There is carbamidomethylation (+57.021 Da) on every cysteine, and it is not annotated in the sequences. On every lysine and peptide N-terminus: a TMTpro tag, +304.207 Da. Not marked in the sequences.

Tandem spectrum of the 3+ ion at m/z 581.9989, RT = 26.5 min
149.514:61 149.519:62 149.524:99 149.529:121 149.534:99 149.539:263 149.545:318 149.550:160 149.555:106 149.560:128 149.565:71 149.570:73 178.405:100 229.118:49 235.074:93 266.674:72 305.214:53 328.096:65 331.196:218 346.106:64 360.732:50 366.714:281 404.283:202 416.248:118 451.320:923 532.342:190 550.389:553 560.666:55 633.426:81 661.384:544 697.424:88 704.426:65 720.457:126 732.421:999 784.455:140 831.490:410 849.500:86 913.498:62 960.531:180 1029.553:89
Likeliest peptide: VQEAVESM(+15.99)VK
Posterior probability: 99%
Share of listed intensity explained: 66% | Bond coverage: 9 of 9 | Organism: Homo sapiens | Neutral mass: 1742.975 Da | Stretches of unproven order: none
Identified fragments:
149.514 61 none
149.519 62 none
149.524 99 none
149.529 121 none
149.534 99 none
149.539 263 none
149.545 318 none
149.550 160 none
149.555 106 none
149.560 128 none
149.565 71 none
149.570 73 none
178.405 100 none
229.118 49 int. VE
235.074 93 int. SM(+15.99)
266.674 72 none
305.214 53 cleaved tag
328.096 65 none
331.196 218 none
346.106 64 none
360.732 50 none
366.714 281 none
404.283 202 b1
416.248 118 none
451.320 923 y1
532.342 190 b2
550.389 553 y2
560.666 55 p-CH4SO 3+
633.426 81 y3-CH4SO
661.384 544 b3
697.424 88 y3
704.426 65 a4
720.457 126 y4-CH4SO
732.421 999 b4
784.455 140 y4
831.490 410 b5
849.500 86 y5-CH4SO
913.498 62 y5
960.531 180 b6
1029.553 89 b7-H2O

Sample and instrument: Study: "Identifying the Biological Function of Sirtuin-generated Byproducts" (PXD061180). Species of origin: Homo sapiens. The sample: strain: HCT116; material: cell lysate; extract: soluble fraction after 48-58 °C heat gradient; multiplexed treatments: water control, O-acetyl-ADP-ribose, ADP-ribose, nicotinamide, NAD, AMP (1 mM each). The enzyme used for digestion was trypsin. Data were collected with HCD fragmentation on Orbitrap Fusion Lumos.